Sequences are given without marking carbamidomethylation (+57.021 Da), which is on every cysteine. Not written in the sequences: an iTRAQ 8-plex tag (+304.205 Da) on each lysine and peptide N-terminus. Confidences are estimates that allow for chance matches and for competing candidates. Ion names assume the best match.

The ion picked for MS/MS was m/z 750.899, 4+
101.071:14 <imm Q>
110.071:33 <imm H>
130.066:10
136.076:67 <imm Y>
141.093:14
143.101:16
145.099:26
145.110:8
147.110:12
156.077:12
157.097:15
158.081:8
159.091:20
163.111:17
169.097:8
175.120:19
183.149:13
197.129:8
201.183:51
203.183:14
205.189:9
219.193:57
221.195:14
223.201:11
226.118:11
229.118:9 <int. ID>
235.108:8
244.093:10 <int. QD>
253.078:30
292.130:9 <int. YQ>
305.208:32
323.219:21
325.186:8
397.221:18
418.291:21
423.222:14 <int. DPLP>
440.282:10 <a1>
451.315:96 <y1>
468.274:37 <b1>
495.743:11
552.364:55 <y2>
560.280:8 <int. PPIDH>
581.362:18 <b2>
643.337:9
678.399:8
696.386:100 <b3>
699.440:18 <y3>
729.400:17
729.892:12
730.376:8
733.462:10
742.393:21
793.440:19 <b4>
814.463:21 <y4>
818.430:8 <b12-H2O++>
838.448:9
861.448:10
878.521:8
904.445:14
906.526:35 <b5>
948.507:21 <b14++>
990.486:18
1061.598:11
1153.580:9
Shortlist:
#1 YIDPLPPIDHSTIEYQDFTK (confident)
PTMs: only the fixed ones | Monoisotopic mass: 2999.5742 Da | Backbone bonds with an ion: 10 of 19 | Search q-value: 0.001 | Order taken from the database: P6-E14, Y15-Q16

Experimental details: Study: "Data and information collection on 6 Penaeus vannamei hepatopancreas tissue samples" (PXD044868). Biological source: Penaeus vannamei. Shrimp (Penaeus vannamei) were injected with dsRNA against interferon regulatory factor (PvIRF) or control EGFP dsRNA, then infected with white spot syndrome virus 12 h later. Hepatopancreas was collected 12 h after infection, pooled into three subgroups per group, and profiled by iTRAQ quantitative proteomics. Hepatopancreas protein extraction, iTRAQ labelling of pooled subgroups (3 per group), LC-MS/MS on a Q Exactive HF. The sample: material: hepatopancreas; treatment: white spot syndrome virus infection; time: 12 h post infection. Digested with trypsin. Mass spectrometer used: Q Exactive HF.